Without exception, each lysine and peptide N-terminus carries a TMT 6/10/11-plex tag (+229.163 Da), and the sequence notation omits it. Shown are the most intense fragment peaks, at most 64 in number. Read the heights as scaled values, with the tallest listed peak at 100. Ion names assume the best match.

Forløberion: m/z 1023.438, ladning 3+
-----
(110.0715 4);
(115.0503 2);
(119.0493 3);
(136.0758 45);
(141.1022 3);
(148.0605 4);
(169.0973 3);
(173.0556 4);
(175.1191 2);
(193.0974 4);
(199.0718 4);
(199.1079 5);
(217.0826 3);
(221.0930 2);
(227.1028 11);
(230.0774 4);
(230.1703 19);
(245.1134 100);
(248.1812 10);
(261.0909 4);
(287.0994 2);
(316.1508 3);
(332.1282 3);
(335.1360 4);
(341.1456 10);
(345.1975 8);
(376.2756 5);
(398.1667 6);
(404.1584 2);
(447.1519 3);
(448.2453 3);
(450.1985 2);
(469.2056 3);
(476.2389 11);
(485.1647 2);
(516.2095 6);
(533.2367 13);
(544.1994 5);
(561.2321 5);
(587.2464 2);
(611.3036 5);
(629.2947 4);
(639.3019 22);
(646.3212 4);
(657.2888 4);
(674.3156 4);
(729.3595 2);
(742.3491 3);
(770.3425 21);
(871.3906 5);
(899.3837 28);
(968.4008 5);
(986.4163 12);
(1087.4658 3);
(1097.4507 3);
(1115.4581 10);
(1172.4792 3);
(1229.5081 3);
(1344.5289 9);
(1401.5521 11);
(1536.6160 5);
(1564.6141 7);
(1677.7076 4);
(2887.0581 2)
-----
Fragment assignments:
148.0605 → y1+ +E
245.1134 → y2+ +P
316.1508 → y3+ +A
345.1975 → b1+ +D
476.2389 → b2+ +M
639.3019 → b3+ +Y
770.3425 → b4+ +M
899.3837 → b5+ +E
986.4163 → b6+ +S
1115.4581 → b7+ +E
1172.4792 → b8+ +G
1229.5081 → b9+ +G
1344.5289 → b10+ +D
1401.5521 → b11+ +G
1564.6141 → b12+ +Y
1677.7076 → b13+ +L
227.1028 → y2-H2O+
742.3491 → y7-H2O+
968.4008 → b6-H2O+
1097.4507 → b7-H2O+
448.2453 → a2+
611.3036 → a3+
871.3906 → a5+
1087.4658 → a7+
1536.6160 → a12+
115.0503 → internal GG
141.1022 → internal AP-CO
169.0973 → internal AP
173.0556 → internal GD
193.0974 → internal GY-CO
199.0718 → internal ES-H2O
217.0826 → internal ES
221.0930 → internal GY
230.0774 → internal GGD
261.0909 → internal ME
287.0994 → internal GGDG
332.1282 → internal MEA
335.1360 → internal NGY
341.1456 → internal PEN
398.1667 → internal PENG
561.2321 → internal PENGY
674.3156 → internal PENGYL
136.0758 → imm. Y
230.1703 → cleaved tag
Call: DMYMESEGGDGYLAPENGYLMEAAPE (confidence 0.99)
Chemical formula: C129[13C]4H195N28[15N]O48S3 | Intensity explained: 84% | Bonds covered: 16 of 25 | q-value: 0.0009 | Protein: U1 small nuclear ribonucleoprotein 70 kDa (SNRNP70, P08621) | Protein's organism: Homo sapiens | Order taken from the database: A14-A23

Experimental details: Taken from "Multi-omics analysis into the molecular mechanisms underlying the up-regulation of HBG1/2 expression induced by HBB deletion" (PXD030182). Organism: Homo sapiens. The study asks how homozygous knockout of HBB in the human erythroid progenitor cell line HUDEP2 leads to up-regulation of HBG1/2 (fetal globin). Wild-type and HBB-knockout cells (three biological replicates each) were compared by ATAC-seq, RNA-seq, TMT-labelled proteomics and TiO2-enriched phosphoproteomics. Peptides were generated by digestion with trypsin. The measurements used LTQ Orbitrap as the mass spectrometer and HCD for fragmentation.